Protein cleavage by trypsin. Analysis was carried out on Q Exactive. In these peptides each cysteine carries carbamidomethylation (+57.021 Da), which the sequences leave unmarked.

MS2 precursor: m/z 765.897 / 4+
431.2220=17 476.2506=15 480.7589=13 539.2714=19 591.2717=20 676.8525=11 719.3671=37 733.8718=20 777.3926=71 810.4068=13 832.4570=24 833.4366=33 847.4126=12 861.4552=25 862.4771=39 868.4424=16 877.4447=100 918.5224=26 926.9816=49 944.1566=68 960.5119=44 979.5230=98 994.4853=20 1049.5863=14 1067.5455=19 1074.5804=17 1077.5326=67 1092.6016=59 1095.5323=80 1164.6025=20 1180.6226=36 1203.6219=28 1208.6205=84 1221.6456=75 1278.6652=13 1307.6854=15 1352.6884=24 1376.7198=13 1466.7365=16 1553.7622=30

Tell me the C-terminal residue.
K (lysine).

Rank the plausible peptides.
VMFERFPSTLVSLSNMEIFIKDNNTK (99%)

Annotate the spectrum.
476.2506: y4+, 591.2717: y5+ +D, 719.3671: y6+ +K, 832.4570: y7+ +I, 979.5230: y8+ +F, 1092.6016: y9+ +I, 1221.6456: y10+ +E, 1352.6884: y11+ +M, 676.8525: y11++, 1466.7365: y12+ +N, 733.8718: y12++, 1553.7622: y13+ +S, 777.3926: y13++, 877.4447: y15++ +SL, 926.9816: y16++ +V, 944.1566: y24+++, 810.4068: b6+, 994.4853: b8+ +PS, 1095.5323: b9+ +T, 1208.6205: b10+ +L, 1307.6854: b11+ +V, 868.4424: y15-H2O++, 1077.5326: b9-H2O+, 539.2714: b9-H2O++, 1376.7198: b12-H2O+, 1067.5455: a9+, 1180.6226: a10+

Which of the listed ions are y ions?
y4, y5, y6, y7, y8, y9, y10, y11, y12, y13, y15, y16 and y24.

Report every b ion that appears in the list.
b6, b8, b9, b10 and b11.

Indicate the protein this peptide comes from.
Probable plastid-lipid-associated protein 9, chloroplastic (PAP9, Q9M2P7), residues 149 to 174; the same sequence is also encoded elsewhere (other genes: 2).